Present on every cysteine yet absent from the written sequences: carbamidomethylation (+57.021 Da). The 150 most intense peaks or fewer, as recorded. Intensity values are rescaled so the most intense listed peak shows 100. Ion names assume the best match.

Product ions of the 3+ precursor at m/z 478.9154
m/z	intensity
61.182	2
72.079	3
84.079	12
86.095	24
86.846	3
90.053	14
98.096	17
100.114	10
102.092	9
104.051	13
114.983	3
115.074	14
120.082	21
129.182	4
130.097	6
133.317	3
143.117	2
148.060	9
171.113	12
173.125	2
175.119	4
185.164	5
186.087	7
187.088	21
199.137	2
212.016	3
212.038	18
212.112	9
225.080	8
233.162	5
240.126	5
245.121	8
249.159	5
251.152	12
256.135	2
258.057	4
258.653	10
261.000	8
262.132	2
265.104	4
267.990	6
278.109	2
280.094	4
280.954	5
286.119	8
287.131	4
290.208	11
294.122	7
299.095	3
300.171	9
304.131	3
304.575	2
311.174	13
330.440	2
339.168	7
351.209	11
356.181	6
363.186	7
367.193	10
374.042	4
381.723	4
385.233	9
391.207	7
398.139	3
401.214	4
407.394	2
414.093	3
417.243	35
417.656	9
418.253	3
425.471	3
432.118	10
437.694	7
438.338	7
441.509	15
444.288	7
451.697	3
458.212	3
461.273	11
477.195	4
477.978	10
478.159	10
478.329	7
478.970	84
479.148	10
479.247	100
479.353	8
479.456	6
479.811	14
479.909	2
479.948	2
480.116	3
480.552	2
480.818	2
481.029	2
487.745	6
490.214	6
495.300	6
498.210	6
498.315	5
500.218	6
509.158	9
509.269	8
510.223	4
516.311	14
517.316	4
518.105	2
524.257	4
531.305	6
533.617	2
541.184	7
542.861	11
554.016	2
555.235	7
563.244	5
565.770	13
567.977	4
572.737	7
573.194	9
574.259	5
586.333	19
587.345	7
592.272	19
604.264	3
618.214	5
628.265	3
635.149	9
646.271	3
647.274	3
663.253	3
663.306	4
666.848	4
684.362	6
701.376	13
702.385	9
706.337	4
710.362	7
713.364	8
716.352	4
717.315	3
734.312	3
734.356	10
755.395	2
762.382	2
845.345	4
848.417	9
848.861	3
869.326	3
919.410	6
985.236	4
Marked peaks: 175.119 y1 +R | 417.243 y3 +LE | 516.311 y4 +V | 587.345 y5 +A | 701.376 y6 +N | 592.272 b5 | 663.306 b6 +A | 734.356 b7 +A | 919.410 b9 +NA | 287.131 y2-NH3 | 684.362 y6-NH3 | 755.395 y7-NH3 | 574.259 b5-H2O | 646.271 b6-NH3 | 717.315 b7-NH3 | 451.697 b9-NH3²⁺ | 72.079 imm V | 86.095 imm L/I | 120.082 imm F | 517.316 y4 isotope | 702.385 y6 isotope
Peptide matches:
1. K(carb)FGESAANAVLER 85%
Modified residues: carbamylation on K1; Mass error: -1.3 ppm; Intensity explained: 16%; Bond coverage: 7 of 12; Precursor neutral mass: 1433.724 Da

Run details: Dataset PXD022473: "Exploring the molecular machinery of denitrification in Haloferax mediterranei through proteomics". The sample under study is from Haloferax mediterranei ATCC 33500. Digestion: trypsin. Ion dissociation was performed by CID.